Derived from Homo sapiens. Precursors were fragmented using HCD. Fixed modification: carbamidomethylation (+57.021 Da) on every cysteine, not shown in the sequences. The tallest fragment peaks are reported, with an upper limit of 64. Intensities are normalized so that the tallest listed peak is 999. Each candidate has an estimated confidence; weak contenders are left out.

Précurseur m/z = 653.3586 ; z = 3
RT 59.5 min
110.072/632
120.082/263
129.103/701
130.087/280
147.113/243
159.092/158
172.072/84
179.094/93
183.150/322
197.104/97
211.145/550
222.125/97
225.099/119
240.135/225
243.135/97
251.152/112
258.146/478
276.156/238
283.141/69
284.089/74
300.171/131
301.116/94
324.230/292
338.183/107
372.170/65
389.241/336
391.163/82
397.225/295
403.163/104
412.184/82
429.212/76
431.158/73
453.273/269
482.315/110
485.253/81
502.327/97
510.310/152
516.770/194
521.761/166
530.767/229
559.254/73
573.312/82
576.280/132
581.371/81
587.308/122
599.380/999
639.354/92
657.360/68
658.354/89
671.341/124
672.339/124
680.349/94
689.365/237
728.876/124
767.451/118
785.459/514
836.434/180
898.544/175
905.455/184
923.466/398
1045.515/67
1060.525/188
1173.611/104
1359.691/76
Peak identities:
- 110.072: imm. H
- 120.082: imm. F
- 129.103: y1-H2O
- 130.087: y1-NH3
- 147.113: y1
- 159.092: imm. W
- 172.072: GN internal
- 183.150: PL-CO internal
- 197.104: SH-CO internal
- 211.145: PL internal
- 225.099: SH internal
- 243.135: IE internal
- 251.152: HL internal
- 258.146: y2-H2O
- 276.156: y2
- 283.141: b3-NH3
- 300.171: b3
- 301.116: GNE internal
- 324.230: PLI internal
- 338.183: SHL internal
- 372.170: FSH internal
- 389.241: y3
- 391.163: NEF internal
- 397.225: LWP internal
- 412.184: b4-NH3
- 429.212: b4
- 453.273: PLIE internal
- 485.253: LFSH internal
- 502.327: y4
- 510.310: LWPL internal
- 521.761: b9-H2O++
- 530.767: b9++
- 559.254: b5-NH3
- 576.280: b5
- 581.371: y5-H2O
- 587.308: b10++
- 599.380: y5
- 672.339: b6-NH3
- 680.349: b11++
- 689.365: b6
- 728.876: b12++
- 767.451: y6-H2O
- 785.459: y6
- 836.434: b7
- 898.544: y7
- 905.455: b8-H2O
- 923.466: b8
- 1060.525: b9
- 1173.611: b10
- 1359.691: b11
Match: KGNEFLFSHLWPLIEK, very high, 99%
Formula: C95H140N22O23; Protein match: Isoamyl acetate-hydrolyzing esterase 1 homolog (IAH1, Q2TAA2); Residues: 203-218; Neutral mass: 1957.054 Da; Stretches of unproven order: K1-N3